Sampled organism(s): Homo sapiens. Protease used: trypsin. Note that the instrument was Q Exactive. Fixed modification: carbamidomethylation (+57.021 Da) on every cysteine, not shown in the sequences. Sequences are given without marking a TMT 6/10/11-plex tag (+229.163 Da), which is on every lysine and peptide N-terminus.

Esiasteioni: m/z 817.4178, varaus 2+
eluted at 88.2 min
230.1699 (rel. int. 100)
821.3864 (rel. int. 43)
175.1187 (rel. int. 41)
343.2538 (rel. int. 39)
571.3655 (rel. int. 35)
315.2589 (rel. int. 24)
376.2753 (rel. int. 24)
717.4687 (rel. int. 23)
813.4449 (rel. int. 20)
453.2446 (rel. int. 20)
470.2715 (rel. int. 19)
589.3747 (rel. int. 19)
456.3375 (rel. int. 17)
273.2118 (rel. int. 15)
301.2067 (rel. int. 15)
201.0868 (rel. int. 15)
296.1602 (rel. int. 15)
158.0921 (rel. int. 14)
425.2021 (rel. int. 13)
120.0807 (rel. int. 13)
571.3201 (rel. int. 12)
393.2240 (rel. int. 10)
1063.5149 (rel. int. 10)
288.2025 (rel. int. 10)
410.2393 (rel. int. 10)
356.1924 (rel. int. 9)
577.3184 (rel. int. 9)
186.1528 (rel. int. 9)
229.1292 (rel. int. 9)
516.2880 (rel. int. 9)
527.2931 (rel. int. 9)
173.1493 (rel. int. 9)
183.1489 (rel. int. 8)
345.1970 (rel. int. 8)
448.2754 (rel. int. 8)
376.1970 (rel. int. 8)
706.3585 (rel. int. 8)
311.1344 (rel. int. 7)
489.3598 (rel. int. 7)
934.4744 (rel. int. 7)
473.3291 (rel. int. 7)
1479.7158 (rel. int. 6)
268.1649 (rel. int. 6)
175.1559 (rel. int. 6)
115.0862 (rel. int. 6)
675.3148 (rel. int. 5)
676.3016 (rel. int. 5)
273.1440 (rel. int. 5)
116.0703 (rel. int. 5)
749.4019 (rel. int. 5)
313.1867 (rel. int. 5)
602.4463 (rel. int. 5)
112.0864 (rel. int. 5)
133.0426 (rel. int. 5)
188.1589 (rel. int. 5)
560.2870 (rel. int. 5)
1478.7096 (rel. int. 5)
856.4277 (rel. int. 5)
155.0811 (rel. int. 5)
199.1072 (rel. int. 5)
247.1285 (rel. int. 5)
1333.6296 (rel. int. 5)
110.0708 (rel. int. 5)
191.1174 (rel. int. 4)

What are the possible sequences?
{"AFEEDIETPPTR": 0.99}

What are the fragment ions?
ion	m/z
imm R-NH3	112.0864
imm F	120.0807
y1-NH3	158.0921
y1	175.1187
intact tag	230.1699
a1	273.2118
int. TPP	296.1602
b1	301.2067
y3-NH3	356.1924
int. ETPP	425.2021
b2	448.2754
y4-NH3	453.2446
y4	470.2715
y5	571.3201
b3	577.3184
b4	706.3585
y7	813.4449
b5	821.3864
b6	934.4744
b7	1063.5149
y11	1333.6296

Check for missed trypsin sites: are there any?
Missed sites: 0.

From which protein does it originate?
Chromodomain-helicase-DNA-binding protein 7 (CHD7, Q9P2D1), residues 2544 to 2555.

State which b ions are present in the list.
b1, b2, b3, b4, b5, b6 and b7.